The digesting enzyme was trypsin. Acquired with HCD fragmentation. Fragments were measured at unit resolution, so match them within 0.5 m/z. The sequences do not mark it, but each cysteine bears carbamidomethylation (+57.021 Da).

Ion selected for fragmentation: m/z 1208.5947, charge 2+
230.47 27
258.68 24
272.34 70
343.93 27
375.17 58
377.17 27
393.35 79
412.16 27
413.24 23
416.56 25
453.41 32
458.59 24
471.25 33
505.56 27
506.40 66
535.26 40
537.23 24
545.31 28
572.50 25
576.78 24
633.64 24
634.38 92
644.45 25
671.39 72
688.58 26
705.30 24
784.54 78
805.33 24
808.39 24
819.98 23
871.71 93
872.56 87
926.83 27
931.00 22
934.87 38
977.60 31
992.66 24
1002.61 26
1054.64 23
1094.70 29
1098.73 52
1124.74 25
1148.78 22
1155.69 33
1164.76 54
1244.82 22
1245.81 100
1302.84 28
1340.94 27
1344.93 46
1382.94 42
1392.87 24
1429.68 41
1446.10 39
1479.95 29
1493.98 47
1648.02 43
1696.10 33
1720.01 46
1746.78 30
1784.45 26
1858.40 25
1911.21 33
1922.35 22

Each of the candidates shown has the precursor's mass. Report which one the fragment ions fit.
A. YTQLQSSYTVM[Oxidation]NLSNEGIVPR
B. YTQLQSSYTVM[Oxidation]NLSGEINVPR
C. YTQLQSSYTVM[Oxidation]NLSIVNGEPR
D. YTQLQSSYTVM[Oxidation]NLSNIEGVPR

C. How many b and y ions does each candidate match? 15 for A, 14 for B, 17 for C and 15 for D.

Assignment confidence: secure
Interpreted peaks: 272.34 is y_2, 458.59 is y_4, 572.50 is y_5, 671.39 is y_6, 784.54 is y_7, 871.71 is y_8, 1098.73 is y_10, 1245.81 is y_11, 1344.93 is y_12, 1446.10 is y_13, 805.33 is y_14 2+, 1696.10 is y_15, 1911.21 is y_17, 393.35 is b_3, 506.40 is b_4, 634.38 is b_5, 808.39 is b_7, 1054.64 is b_9-H2O